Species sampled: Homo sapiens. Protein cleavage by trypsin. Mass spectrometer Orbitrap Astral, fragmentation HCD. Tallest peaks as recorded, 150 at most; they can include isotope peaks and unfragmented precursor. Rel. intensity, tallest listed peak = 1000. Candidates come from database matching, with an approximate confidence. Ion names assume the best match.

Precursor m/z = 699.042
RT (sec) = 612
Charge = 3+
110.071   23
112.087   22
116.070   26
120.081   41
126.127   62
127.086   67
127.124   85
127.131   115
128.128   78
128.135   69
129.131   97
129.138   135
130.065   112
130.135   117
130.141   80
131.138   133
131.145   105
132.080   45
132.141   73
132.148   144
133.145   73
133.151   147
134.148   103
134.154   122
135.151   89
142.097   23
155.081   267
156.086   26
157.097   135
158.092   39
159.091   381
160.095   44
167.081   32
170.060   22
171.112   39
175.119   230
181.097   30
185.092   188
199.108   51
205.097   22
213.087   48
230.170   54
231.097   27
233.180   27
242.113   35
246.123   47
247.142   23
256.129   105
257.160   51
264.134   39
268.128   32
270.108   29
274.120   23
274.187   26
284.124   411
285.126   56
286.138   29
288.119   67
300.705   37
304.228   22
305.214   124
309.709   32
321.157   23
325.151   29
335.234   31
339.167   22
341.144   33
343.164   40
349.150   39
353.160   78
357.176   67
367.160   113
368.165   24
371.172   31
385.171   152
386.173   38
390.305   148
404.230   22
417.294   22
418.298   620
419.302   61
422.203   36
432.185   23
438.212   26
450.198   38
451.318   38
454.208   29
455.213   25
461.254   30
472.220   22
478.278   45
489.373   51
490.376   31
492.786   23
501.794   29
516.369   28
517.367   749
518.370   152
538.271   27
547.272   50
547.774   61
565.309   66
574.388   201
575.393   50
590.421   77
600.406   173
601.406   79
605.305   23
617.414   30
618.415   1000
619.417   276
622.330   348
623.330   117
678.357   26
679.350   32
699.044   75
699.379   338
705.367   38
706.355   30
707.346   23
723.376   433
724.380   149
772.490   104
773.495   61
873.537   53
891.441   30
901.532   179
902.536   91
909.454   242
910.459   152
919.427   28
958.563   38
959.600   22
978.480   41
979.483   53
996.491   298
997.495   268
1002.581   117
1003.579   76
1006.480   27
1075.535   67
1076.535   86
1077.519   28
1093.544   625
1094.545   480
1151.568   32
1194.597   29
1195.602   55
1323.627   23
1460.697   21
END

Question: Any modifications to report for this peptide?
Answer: Affirmative: a TMTpro tag on the N-terminus.

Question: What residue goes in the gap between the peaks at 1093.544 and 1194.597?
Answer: Difference 101.053, in line with threonine (T) (residue mass 101.048).

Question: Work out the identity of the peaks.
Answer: 175.119 (y1+ +R) | 274.187 (y2+ +V) | 478.278 (y4+ +GF) | 565.309 (y5+ +S) | 622.330 (y6+ +G) | 723.376 (y7+ +T) | 909.454 (y8+ +W) | 996.491 (y9+ +S) | 1093.544 (y10+ +P) | 547.272 (y10++) | 1194.597 (y11+ +T) | 1323.627 (y12+ +E) | 418.298 (b1+ +(tmtpro)-L) | 517.367 (b2+ +V) | 618.415 (b3+ +T) | 772.490 (b5+ +PG) | 901.532 (b6+ +E) | 1002.581 (b7+ +T) | 158.092 (y1-NH3+) | 257.160 (y2-NH3+) | 404.230 (y3-NH3+) | 461.254 (y4-NH3+) | 605.305 (y6-NH3+) | 705.367 (y7-H2O+) | 706.355 (y7-NH3+) | 891.441 (y8-H2O+) | 978.480 (y9-H2O+) | 1075.535 (y10-H2O+) | 538.271 (y10-H2O++) | 600.406 (b3-H2O+) | 390.305 (a1+) | 489.373 (a2+) | 590.421 (a3+) | 873.537 (a6+) | 699.044 (prec+++) | 127.086 (internal-PG-CO) | 155.081 (internal-PG) | 157.097 (internal-PS-CO) | 167.081 (internal-PS-H2O) | 171.112 (internal-TP-CO) | 181.097 (internal-TP-H2O) | 185.092 (internal-PS) | 199.108 (internal-TP) | 205.097 (internal-GF) | 213.087 (internal-ET-H2O) | 231.097 (internal-ET) | 246.123 (internal-SW-CO) | 247.142 (internal-FV) | 256.129 (internal-TPG) | 268.128 (internal-TPS-H2O) | 270.108 (internal-GET-H2O) | 274.120 (internal-SW) | 284.124 (internal-PGE) | 286.138 (internal-TPS) | 288.119 (internal-GET) | 349.150 (internal-GSGF) | 353.160 (internal-PSW-H2O) | 371.172 (internal-PSW) | 385.171 (internal-TPGE) | 432.185 (internal-SWTG) | 472.220 (internal-TPSW) | 112.087 (imm(R-NH3)) | 120.081 (imm(F)) | 159.091 (imm(W)) | 305.214 (intact tag) | 126.127 (reporter) | 127.124 (reporter) | 127.131 (reporter) | 128.128 (reporter) | 128.135 (reporter) | 129.131 (reporter) | 129.138 (reporter) | 130.135 (reporter) | 130.141 (reporter) | 131.138 (reporter) | 131.145 (reporter) | 132.141 (reporter) | 132.148 (reporter) | 133.145 (reporter) | 133.151 (reporter) | 134.148 (reporter) | 134.154 (reporter) | 135.151 (reporter) | 156.086 (internal-PG isotope) | 160.095 (imm(W) isotope) | 285.126 (internal-PGE isotope) | 386.173 (internal-TPGE isotope) | 419.302 (b1+ isotope) | 490.376 (a2+ isotope) | 518.370 (b2+ isotope) | 547.774 (y10++ isotope) | 601.406 (b3-H2O+ isotope) | 619.417 (b3+ isotope) | 623.330 (y6+ isotope) | 724.380 (y7+ isotope) | 773.495 (b5+ isotope) | 902.536 (b6+ isotope) | 910.459 (y8+ isotope) | 997.495 (y9+ isotope) | 1003.579 (b7+ isotope) | 1076.535 (y10-H2O+ isotope) | 1094.545 (y10+ isotope)

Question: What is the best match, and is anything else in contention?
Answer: (tmtpro)-LVTPGETPSWTGSGFVR - 99%

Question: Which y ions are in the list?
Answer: y1, y2, y4, y5, y6, y7, y8, y9, y10, y11 and y12.

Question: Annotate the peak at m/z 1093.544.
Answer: The peak at m/z 1093.544 is assigned to y10+, which represents the last 10 residues (PSWTGSGFVR), charge 1+.

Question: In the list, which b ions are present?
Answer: b1, b2, b3, b5, b6 and b7.

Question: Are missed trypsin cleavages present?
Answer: No.